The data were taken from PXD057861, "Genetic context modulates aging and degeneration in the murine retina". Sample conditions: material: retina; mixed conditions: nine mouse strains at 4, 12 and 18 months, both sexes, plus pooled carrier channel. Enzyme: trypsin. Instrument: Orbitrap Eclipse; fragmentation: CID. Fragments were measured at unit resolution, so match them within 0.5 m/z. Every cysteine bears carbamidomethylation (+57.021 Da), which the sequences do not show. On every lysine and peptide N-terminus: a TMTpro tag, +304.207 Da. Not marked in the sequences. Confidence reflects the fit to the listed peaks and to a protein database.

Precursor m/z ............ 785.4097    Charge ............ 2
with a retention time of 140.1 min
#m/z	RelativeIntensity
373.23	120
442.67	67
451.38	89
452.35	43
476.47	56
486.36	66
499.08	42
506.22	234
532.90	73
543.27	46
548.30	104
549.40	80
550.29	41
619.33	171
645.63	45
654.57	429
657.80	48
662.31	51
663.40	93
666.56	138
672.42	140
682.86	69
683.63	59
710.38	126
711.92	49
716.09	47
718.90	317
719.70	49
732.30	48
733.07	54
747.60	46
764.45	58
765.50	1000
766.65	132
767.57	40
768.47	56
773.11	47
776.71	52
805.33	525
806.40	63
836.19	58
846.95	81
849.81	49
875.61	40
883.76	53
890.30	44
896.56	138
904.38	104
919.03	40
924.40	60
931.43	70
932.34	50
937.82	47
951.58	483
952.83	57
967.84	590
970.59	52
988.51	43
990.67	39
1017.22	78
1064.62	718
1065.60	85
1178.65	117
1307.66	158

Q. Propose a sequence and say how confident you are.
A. TFLVWINEED (99%)

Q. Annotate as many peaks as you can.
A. 765.50 is b4; 1064.62 is b6; 805.33 is y6; 951.58 is b5; 506.22 is y4; 619.33 is y5; 1307.66 is b8; 666.56 is b3; 766.65 is b4+i; 1178.65 is b7; 904.38 is y7; 1065.60 is b6+i; 806.40 is y6+i; 747.60 is b4-18

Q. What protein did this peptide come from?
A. Creatine kinase B-type (Ckb, Q04447), residues 224 to 233.

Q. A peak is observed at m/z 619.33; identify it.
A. Peak m/z 619.33 -> y5: the last 5 residues (INEED), charge 1+.